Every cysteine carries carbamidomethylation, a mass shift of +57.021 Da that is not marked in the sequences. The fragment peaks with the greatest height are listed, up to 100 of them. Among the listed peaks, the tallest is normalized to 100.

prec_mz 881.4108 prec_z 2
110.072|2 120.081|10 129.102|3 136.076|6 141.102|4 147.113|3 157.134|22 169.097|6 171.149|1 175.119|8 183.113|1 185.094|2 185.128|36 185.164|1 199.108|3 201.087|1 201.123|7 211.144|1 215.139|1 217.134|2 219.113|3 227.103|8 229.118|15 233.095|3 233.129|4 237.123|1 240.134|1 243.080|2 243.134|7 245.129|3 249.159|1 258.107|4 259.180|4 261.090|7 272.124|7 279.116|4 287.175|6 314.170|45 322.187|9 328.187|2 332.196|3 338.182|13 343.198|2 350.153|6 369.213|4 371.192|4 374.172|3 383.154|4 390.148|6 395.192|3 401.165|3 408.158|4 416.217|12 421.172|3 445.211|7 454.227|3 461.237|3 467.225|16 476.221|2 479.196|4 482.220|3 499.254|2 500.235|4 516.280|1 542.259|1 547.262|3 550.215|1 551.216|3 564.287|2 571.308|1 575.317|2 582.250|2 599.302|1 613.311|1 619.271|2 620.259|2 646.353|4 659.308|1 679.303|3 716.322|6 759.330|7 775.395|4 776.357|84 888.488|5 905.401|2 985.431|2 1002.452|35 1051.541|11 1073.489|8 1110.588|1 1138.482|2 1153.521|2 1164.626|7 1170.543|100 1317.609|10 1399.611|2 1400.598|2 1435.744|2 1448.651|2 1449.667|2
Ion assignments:
y(1) +R: 175.119
y(2) +Y: 338.182
y(3) +E: 467.225
y(4) +D: 582.250
y(5) +P: 679.303
y(6) +P: 776.357
y(7) +E: 905.401
y(8) +P: 1002.452
y(9) +A: 1073.489
y(10) +P: 1170.543
y(11) +F: 1317.609
y(11)++: 659.308
y(12) +M: 1448.651
b(2) +AL: 185.128
b(3) +E: 314.170
b(4) +M: 445.211
y(6)-NH3: 759.330
y(8)-NH3: 985.431
y(10)-NH3: 1153.521
y(12)-NH3++: 716.322
a(2): 157.134
int(PA-CO): 141.102
int(PA): 169.097
int(PE-CO): 199.108
int(LE-CO): 215.139
int(FP-CO): 217.134
int(PE): 227.103
int(EM-CO): 233.095
int(EM-H2O): 243.080
int(LE): 243.134
int(FP): 245.129
int(EM): 261.090
int(MF): 279.116
int(LEM): 374.172
int(EMF-H2O): 390.148
int(PAPE): 395.192
int(EMF): 408.158
imm. F: 120.081
imm. Y: 136.076
Matches:
1) ALEMFPAPEPPDEYR (0.99)
Modifications: none | Molecular formula: C80H116N18O25S | Theoretical neutral mass: 1760.8080 Da | Intensity explained: 71% | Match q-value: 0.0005 | Neutral mass: 1760.807 Da

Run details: Species listed for the study: Spodoptera frugiperda and Trichoplusia ni. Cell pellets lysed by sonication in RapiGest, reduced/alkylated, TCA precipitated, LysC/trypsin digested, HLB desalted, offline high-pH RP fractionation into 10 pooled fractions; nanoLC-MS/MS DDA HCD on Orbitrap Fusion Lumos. The sample: strain: Sf21; material: cells; extract: tryptic peptides, high pH reversed-phase prefractionated; method: MaxQuant Andromeda peak list, HCD FTMS. Digestion was done with trypsin. Where isotope peaks gave a fragment's charge, it was converted to its singly charged m/z.